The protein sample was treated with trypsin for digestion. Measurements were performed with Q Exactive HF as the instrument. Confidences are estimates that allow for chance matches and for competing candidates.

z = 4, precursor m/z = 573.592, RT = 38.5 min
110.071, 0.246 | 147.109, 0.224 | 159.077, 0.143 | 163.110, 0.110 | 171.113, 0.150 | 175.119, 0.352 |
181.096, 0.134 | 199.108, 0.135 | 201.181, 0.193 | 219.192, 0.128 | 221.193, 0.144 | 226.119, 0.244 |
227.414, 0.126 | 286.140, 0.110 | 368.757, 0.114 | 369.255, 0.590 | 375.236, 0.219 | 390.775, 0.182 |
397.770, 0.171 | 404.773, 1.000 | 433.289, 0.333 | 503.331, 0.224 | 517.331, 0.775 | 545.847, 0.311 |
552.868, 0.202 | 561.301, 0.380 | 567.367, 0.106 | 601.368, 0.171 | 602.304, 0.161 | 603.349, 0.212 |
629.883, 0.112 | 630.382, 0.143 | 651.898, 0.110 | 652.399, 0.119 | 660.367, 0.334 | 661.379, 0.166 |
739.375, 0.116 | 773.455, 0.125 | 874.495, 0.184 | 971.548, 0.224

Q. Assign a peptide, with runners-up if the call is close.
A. [iTRAQ8plex]-K[iTRAQ8plex]APQVSTPTLVE[Carbamidomethyl]ISR (0.90)

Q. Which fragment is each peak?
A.
b2^2: 404.77
b4^2: 517.33
b1^2: 369.26
y4: 561.30
y1: 175.12
y5: 660.37
PQ internal: 226.12
y8: 971.55
y3: 375.24
y7: 874.50
b6-18^2: 601.37
TP-28 internal: 171.11
TP internal: 199.11
TP-18 internal: 181.10
y6: 773.46
b7-17^2: 652.40
b7-18^2: 651.90
VE[Carbamidomethyl] internal: 286.14

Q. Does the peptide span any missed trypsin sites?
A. 1 left uncut: after K1.

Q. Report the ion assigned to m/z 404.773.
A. The peak at m/z 404.773 belongs to b2^2, i.e. the first 2 residues (KA), charge 2+.